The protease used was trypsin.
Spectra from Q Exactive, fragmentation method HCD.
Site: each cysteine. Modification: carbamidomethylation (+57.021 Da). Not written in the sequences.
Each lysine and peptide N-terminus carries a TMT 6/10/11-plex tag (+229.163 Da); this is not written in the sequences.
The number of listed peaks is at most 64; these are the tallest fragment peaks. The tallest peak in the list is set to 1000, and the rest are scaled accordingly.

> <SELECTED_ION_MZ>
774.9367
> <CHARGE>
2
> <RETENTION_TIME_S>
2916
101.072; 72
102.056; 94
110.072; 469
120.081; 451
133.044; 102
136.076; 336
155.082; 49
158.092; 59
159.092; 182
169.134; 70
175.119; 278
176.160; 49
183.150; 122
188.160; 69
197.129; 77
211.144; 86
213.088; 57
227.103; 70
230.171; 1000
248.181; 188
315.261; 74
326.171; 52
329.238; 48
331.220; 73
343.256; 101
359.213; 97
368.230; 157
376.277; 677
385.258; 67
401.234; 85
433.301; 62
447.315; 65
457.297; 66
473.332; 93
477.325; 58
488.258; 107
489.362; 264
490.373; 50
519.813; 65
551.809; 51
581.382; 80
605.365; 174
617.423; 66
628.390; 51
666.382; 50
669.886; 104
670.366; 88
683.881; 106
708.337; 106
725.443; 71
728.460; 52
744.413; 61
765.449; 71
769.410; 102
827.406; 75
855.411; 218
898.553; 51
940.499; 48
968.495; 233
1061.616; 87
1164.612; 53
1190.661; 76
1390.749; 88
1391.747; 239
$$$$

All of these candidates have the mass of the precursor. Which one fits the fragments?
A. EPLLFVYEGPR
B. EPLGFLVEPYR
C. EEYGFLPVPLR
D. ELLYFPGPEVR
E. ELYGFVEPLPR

C, EEYGFLPVPLR. Matches (b and y ions) = 3 for A, 3 for B, 12 for C, 3 for D and 5 for E.

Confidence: firm
Fragment ions: y1 at 175.119; y3 at 385.258; y5 at 581.382; y8 at 898.553; y9 at 1061.616; y10 at 1190.661; b1 at 359.213; b2 at 488.258; b4 at 708.337; b5 at 855.411; b6 at 968.495; b8 at 1164.612; y1-NH3 at 158.092; y3-NH3 at 368.230; a1 at 331.220; a6 at 940.499; imm. E at 102.056; imm. F at 120.081; imm. Y at 136.076; intact tag at 230.171